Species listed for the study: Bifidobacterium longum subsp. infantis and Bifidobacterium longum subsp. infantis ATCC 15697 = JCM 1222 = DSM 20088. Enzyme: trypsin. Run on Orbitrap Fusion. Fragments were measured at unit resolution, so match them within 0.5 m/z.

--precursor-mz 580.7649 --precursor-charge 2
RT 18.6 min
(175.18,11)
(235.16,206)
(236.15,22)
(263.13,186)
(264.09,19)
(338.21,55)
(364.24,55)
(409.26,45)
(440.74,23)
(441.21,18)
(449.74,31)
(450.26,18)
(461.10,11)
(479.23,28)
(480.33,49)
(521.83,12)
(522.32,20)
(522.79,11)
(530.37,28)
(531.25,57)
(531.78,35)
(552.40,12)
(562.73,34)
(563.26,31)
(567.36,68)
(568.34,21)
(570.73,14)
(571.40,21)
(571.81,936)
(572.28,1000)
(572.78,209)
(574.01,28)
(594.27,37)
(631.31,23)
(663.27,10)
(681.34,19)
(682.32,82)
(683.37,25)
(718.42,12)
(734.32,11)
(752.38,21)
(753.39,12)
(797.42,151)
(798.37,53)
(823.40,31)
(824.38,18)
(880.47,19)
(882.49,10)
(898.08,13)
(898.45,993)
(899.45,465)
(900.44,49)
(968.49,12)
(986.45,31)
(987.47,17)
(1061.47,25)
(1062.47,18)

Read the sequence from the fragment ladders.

The precursor m/z of 580.7649 at charge 2+ translates to a neutral mass of 1159.515 Da.

y ladder from the C-terminus, baseline water + proton = 19.018:
y1 175.18: +156.16 = R
y2 338.21: +163.03 = Y
y3 409.26: +71.05 = A
y4 480.33: +71.07 = A
y5 567.36: +87.03 = S
y6 682.32: +114.96 = D
y7 797.42: +115.10 = D
y8 898.45: +101.03 = T
y9 1061.47: +163.02 = Y
Whole peptide (MH+) minus the last y ion: 99.05 = V

Beginning at a proton (1.007), read the b ions from the N-terminus:
b2 263.13: +262.12 = maybe D + F, or D + M(+15.99), or M + M, or V + Y; order not shown
b3 364.24: +101.11 = T
b4 479.23: +114.99 = D
b5 594.27: +115.04 = D
b6 681.34: +87.07 = S
b7 752.38: +71.04 = A
b8 823.40: +71.02 = A
b9 986.45: +163.05 = Y
(MH+ - H2O) less the final b ion: 156.06 = R

Matched peptide: VYTDDSAAYR. Calculated mass: 1159.515 Da.

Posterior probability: 99%
Explained peaks:
y1	175.18
y2	338.21
y3	409.26
y4	480.33
y5	567.36
y6	682.32
y7	797.42
y8	898.45
y8 2+	449.74
y9	1061.47
y9 2+	531.25
b2	263.13
b3	364.24
b4	479.23
b5	594.27
b6	681.34
b7	752.38
b8	823.40
b9	986.45
y8-H2O 2+	440.74
a2	235.16
precursor-H2O 2+	571.81
y5 isotope	568.34
y6 isotope	683.37
b7 isotope	753.39
y7 isotope	798.37
b8 isotope	824.38
y8 isotope	899.45
b9 isotope	987.47
y9 isotope	1062.47